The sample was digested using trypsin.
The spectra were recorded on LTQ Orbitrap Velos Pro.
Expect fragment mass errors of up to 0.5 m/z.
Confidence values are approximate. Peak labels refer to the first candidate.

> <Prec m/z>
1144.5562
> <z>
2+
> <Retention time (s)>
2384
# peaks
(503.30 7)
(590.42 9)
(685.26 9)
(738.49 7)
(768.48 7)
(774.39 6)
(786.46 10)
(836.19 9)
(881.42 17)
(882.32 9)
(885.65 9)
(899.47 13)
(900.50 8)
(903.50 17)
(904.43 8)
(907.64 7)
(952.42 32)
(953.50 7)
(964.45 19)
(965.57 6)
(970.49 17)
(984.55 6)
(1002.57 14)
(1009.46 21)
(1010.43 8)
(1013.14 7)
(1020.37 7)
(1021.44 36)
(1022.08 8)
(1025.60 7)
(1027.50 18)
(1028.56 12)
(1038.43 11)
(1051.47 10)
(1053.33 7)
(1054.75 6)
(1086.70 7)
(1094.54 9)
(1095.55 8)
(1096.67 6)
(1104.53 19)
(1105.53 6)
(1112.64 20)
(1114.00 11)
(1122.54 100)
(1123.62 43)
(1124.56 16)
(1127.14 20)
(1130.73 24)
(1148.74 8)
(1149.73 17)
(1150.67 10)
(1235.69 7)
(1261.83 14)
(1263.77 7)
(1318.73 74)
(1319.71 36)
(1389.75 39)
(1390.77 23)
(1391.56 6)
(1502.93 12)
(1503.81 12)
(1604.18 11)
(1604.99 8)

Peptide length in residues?
The peptide is 23 residues long.

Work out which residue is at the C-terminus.
Residue: lysine (K).

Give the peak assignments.
y5 503.30; y6 590.42; y9 907.64; y10 964.45; y11 1051.47; y12 1148.74; y13 1261.83; y14 1318.73; y15 1389.75; y16 1502.93; b6 685.26; b7 786.46; b8 899.47; b9 970.49; b10 1027.50; y12-H2O 1130.73; b7-H2O 768.48; b8-H2O 881.42; b9-H2O 952.42; b10-H2O 1009.46; b11-H2O 1122.54; a11 1112.64; b8-H2O iso1 882.32; b8 iso1 900.50; b9-H2O iso1 953.50; y10 iso1 965.57; b10-H2O iso1 1010.43; b10 iso1 1028.56; b11-H2O iso1 1123.62; y14 iso1 1319.71; y15 iso1 1390.77; y16 iso1 1503.81

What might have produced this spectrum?
SDYDGFTLAGIPSGGLFSGAEVK
Certainty: very strong
Other candidates: -

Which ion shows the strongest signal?
At m/z 1122.54: b11-H2O, corresponding to the first 11 residues (SDYDGFTLAGI), charge 1+ after loss of water.

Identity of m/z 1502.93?
m/z 1502.93 corresponds to y16, i.e. the last 16 residues (LAGIPSGGLFSGAEVK), charge 1+.